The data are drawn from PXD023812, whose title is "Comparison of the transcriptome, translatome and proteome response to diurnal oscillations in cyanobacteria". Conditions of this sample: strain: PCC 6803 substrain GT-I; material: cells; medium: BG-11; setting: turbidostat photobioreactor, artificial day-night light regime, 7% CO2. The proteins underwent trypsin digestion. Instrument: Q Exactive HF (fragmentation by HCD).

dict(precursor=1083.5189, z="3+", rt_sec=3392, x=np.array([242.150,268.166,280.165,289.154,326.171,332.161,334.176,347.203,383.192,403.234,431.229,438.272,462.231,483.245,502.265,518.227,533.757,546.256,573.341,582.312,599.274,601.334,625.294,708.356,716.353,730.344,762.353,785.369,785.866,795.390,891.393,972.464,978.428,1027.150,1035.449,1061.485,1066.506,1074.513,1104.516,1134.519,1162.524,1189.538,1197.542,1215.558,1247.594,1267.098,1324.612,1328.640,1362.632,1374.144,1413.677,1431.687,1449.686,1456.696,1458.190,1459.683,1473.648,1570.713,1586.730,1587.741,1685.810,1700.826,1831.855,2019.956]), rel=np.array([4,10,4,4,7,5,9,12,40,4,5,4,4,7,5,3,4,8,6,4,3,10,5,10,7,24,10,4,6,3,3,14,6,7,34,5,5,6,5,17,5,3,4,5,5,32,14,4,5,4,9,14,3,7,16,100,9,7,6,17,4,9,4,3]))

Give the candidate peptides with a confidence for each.
GIYPAVDPLDSTSTMLQPS[Formyl]IVGSEHYDTAR [0.90]

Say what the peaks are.
internal LQ: 242.150
internal PAV: 268.166
internal DPL: 326.171
internal YPA: 332.161
b3+: 334.176
y3+: 347.203
internal PAVD: 383.192
a4+: 403.234
b4+: 431.229
y4+: 462.231
b5+: 502.265
y9++: 518.227
a6+: 573.341
b6+: 601.334
y5+: 625.294
y13++: 730.344
y6+: 762.353
y14-H2O++: 785.369
y14-NH3++: 785.866
y7+: 891.393
y27+++: 972.464
y8+: 978.428
y9+: 1035.449
y20++: 1104.516
y10+: 1134.519
y11+: 1247.594
y23++: 1267.098
y24++: 1324.612
y12+: 1362.632
y25++: 1374.144
y27-NH3++: 1449.686
y27++: 1458.190
y13+: 1459.683
y14-NH3+: 1570.713
y14+: 1587.741
y15+: 1700.826
y16+: 1831.855
y18+: 2019.956